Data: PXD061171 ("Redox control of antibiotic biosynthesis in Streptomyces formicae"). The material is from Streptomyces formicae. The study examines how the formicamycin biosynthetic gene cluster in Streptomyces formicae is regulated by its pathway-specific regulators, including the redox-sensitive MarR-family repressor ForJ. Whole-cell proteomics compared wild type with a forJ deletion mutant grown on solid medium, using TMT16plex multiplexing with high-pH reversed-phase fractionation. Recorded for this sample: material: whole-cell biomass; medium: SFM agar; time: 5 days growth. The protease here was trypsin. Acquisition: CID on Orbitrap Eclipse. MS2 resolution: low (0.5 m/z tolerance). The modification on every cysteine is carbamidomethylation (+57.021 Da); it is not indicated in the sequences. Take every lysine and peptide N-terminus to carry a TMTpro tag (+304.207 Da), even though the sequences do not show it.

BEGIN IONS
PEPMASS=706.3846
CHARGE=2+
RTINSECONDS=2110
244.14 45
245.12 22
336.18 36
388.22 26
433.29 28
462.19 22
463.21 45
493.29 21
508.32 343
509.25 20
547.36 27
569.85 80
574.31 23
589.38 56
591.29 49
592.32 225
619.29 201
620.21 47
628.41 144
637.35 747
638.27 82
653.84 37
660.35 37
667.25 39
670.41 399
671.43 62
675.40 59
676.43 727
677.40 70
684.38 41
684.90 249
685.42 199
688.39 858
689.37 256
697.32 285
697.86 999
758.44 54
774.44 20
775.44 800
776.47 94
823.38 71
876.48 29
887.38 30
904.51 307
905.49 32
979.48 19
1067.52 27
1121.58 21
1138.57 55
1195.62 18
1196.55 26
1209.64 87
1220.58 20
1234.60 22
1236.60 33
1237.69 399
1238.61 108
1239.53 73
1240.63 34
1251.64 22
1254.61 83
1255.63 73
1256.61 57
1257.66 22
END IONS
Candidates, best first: {"QRADEYAVR": 0.99}
PTMs: only the fixed ones | Elemental formula: C54[13C]7H99N17[15N]2O19 | Error: +0.4 ppm | Backbone bonds with an ion: 8 of 8 | Precursor neutral mass: 1410.755 Da
Fragment matches:
ion	m/z
b1	433.29
y4	508.32
y4 iso1	509.25
b7 2+	569.85
b2	589.38
y5-H2O or b8 2+	619.29
y5	637.35
y5 iso1	638.27
b3	660.35
parent-H2O 2+	697.86
b4-NH3	758.44
b4	775.44
b4 iso1	776.47
y7	823.38
a5	876.48
b5-NH3	887.38
b5	904.51
b5 iso1	905.49
y8	979.48
b6	1067.52
b7-NH3	1121.58
b7	1138.57
a8	1209.64
b8-NH3	1220.58
b8	1237.69
b8 iso1	1238.61